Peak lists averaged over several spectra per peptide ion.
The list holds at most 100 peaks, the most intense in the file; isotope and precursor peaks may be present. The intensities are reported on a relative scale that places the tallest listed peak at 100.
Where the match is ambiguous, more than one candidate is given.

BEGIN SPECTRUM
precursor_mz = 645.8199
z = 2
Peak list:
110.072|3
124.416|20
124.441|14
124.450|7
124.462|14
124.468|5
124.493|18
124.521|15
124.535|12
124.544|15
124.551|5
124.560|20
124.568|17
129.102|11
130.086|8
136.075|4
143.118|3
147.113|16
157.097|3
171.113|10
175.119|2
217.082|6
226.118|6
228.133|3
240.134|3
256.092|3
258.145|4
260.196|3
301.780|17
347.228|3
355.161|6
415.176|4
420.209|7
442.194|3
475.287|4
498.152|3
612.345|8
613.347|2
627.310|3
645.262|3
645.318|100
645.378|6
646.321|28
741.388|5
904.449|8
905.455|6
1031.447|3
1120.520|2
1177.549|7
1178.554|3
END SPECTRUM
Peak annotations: 110.072 -> H immonium, 129.102 -> y1-H2O, 130.086 -> y1-NH3, 136.075 -> Y immonium, 143.118 -> a2, 147.113 -> y1, 171.113 -> b2, 240.134 -> b3-H2O, 258.145 -> b3, 260.196 -> y2, 347.228 -> y3, 475.287 -> y4, 612.345 -> y5, 613.347 -> y5 M+1, 741.388 -> y6, 904.449 -> y7, 905.455 -> y7 M+1, 1031.447 -> b9, 1120.520 -> y9, 1177.549 -> y10, 1178.554 -> y10 M+1
Putative IDs:
#1 IGSEYEHQSIK, very strong, 99%
From protein: 3-hydroxy-5-phosphonooxypentane-2,4-dione thiolase (lsrF, P76143)
Species: Escherichia coli
Residues the ladder does not order: none

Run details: Derived from Escherichia coli. Fragmentation used: HCD.